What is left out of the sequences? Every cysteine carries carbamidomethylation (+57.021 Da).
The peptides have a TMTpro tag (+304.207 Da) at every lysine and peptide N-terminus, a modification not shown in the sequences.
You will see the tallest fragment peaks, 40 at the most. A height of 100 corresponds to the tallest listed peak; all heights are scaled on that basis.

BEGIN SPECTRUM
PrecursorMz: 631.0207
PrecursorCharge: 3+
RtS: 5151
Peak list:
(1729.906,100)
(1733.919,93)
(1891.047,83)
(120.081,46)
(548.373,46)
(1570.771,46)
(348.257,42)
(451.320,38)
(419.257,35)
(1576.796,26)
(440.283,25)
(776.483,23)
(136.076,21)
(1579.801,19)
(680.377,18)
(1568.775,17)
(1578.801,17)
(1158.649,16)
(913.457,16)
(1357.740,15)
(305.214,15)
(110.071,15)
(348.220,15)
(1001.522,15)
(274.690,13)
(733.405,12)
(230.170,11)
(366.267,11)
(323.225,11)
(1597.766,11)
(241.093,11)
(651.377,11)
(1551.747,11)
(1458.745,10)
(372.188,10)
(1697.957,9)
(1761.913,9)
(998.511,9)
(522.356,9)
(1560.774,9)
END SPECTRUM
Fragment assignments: no assignments
Likeliest peptide: none found
Measured neutral mass: 1890.040 Da

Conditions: The sample originates from Rattus norvegicus. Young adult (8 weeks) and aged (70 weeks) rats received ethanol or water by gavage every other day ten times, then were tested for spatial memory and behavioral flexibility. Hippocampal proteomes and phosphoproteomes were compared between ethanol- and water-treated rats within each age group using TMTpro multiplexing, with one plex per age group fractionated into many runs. Experimental condition: material: hippocampus; time: aged (70 weeks old at start); tmt mix: ethanol gavage and water gavage rats; fraction: 23. Digestion was done with trypsin. These spectra were measured on Q Exactive HF.